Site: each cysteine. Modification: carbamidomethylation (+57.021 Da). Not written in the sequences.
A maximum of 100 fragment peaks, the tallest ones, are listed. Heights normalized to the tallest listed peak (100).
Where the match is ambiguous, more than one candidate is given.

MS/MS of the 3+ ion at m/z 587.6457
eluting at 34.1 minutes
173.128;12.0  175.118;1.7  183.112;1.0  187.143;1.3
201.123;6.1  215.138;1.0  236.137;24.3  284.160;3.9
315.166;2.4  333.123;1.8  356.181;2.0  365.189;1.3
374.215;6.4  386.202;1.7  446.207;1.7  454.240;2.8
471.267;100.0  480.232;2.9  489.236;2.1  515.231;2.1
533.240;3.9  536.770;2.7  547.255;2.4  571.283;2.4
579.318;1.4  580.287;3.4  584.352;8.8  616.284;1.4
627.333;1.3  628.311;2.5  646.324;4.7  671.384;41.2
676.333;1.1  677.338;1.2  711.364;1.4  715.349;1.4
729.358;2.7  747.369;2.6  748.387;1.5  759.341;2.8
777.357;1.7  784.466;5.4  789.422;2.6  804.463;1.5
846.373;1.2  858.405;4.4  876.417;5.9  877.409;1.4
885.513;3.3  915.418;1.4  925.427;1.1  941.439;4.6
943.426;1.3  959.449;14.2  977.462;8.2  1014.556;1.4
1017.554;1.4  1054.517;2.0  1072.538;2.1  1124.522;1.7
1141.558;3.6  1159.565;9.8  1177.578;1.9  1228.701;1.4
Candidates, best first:
1. SINAM(ox)LTETISIPGAAR: confident, 99%
Modifications: oxidation on M5; Calculated monoisotopic mass: 1759.9138 Da; Precursor mass error: +0.8 ppm; Intensity explained: 82%; Cleavages seen: 13 of 16; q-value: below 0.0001; Precursor neutral mass: 1759.915 Da
Marked peaks:
471.267,y5
671.384,y7
236.137,y5^2
959.449,b9-18
173.128,a2
1159.565,b11-18
584.352,y6
977.462,b9
374.215,y4
201.123,b2
876.417,b8
784.466,y8
646.324,b6
858.405,b8-18
533.240,b5
885.513,y9
454.240,y5-17
729.358,b7-18
747.369,b7
628.311,b6-18
315.166,b3
515.231,b5-18
1072.538,b10-18
1177.578,b11
333.123,int. NAM(ox)
446.207,int. INAM(ox)
175.118,y1
386.202,b4
1014.556,y10
1228.701,y12
187.143,int. LT-28
215.138,int. LT
183.112,b2-18

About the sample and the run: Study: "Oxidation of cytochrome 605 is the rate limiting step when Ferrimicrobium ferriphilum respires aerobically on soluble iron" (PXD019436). Organism(s): Ferrimicrobium acidiphilum DSM 19497. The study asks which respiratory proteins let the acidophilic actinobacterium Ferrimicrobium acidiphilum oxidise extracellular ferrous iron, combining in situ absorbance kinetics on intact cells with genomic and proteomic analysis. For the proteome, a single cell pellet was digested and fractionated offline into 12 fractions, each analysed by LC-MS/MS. Conditions of this sample: strain: DSM 19497; material: cells. Proteins were subjected to digestion with trypsin. The fragmentation method was HCD, and the measurements were made on Orbitrap Fusion.